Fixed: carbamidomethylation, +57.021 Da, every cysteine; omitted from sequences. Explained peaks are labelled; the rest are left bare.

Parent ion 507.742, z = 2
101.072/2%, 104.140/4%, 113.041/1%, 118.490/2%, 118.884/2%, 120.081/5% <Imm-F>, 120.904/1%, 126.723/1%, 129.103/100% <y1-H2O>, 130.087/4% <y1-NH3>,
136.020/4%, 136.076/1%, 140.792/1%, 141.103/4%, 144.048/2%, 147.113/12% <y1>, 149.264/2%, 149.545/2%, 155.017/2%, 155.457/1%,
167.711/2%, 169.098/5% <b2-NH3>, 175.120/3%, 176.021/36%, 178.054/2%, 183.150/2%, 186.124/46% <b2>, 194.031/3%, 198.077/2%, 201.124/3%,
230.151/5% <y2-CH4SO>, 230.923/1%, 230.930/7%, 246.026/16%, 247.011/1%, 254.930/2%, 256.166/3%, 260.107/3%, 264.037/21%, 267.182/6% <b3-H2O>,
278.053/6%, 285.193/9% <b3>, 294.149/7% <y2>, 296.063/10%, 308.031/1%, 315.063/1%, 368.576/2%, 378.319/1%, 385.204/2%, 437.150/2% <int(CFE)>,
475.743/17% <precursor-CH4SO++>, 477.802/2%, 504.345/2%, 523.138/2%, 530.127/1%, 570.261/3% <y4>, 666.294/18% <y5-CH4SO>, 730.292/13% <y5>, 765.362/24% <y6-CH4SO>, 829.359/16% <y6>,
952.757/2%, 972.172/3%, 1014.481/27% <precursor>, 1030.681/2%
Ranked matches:
1) GKVCFEM(ox)K (99%)
Molecular formula: C43H71N11O13S2; Calculated mass: 1013.4674 Da; Backbone bonds with an ion: 5 of 7; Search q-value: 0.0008; Precursor neutral mass: 1013.469 Da; Order not shown by the fragments: G1-K2, F5-E6

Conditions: The biological material was derived from Mus musculus. Proteins were cut into peptides with trypsin. Which instrument? Q Exactive HF. These are deconvoluted peaks, so an ion of higher charge, the precursor included, can appear at its 1+ m/z.